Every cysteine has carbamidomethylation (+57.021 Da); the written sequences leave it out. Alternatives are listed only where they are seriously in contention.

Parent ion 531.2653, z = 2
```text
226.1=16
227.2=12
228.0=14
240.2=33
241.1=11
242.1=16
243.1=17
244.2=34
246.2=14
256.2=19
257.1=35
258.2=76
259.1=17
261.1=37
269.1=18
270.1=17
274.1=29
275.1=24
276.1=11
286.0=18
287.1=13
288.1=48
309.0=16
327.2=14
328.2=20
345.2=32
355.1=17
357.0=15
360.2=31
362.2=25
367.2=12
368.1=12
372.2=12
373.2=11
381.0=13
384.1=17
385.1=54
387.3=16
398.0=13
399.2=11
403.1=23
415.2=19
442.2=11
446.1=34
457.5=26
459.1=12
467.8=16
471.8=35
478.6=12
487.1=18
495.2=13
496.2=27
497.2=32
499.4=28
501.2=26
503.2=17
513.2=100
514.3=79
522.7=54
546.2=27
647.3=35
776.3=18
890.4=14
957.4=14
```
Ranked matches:
#1 NGNETSVVNK, 99%
Mods: none; Chemical formula: C42H72N14O18; Monoisotopic mass: 1060.5149 Da; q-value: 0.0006; From protein: tRNA nuclease WapA (wapA, Q07833); Protein's organism: Bacillus subtilis; Precursor neutral mass: 1060.516 Da
Fragment annotation:
261.1 → y2
360.2 → y3
459.1 → y4
546.2 → y5
647.3 → y6
776.3 → y7
890.4 → y8
446.1 → y8^2+
286.0 → b3
415.2 → b4
243.1 → y2-H2O
442.2 → y4-NH3
269.1 → b3-NH3
398.0 → b4-NH3
258.2 → a3

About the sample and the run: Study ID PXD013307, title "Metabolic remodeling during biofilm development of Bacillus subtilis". Sample species: Bacillus subtilis subsp. subtilis NCIB 3610 = ATCC 6051 = DSM 10. Enzyme: trypsin. Fragmentation by HCD. MS2 resolution: low (0.5 m/z tolerance).